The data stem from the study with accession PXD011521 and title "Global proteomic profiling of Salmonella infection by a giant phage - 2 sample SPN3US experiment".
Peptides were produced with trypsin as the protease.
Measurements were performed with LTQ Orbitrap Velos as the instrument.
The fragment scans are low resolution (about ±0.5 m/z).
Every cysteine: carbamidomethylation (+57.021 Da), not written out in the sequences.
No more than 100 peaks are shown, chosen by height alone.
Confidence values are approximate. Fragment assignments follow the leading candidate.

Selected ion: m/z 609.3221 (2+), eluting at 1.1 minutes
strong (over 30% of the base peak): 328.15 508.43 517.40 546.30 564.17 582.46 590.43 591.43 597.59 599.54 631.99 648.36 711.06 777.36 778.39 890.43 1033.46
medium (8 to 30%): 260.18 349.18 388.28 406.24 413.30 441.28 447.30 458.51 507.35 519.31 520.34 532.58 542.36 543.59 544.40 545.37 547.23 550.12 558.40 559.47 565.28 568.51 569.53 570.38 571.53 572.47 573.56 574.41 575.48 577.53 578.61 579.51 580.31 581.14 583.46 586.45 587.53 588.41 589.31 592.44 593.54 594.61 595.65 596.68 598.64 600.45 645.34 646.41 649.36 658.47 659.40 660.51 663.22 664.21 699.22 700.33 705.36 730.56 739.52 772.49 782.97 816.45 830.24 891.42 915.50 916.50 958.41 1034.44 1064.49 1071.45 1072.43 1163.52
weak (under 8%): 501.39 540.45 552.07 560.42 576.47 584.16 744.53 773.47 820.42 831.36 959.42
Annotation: 260.18: y2 +LK, 388.28: y3 +Q, 519.31: y4 +M, 648.36: y5 +E, 777.36: y6 +E, 890.43: y7 +I, 1033.46: y8 +E[Methyl], 517.40: y8^2, 328.15: b3 +ALE[Methyl], 441.28: b4 +I, 570.38: b5 +E, 958.41: b8 +EMQ, 1071.45: b9 +L, 501.39: y4-H2O, 413.30: a4, 520.34: y4 13C, 649.36: y5 13C, 778.39: y6 13C, 891.42: y7 13C, 959.42: b8 13C, 1034.44: y8 13C, 1072.43: b9 13C
Top candidate: ALE[Methyl]IEEMQLK (confidence 0.90)
Modifications: methylation on E3
Formula: C53H92N12O18S
Precursor error: -6.3 ppm
Intensity explained: 31%
Bond coverage: 8 of 9
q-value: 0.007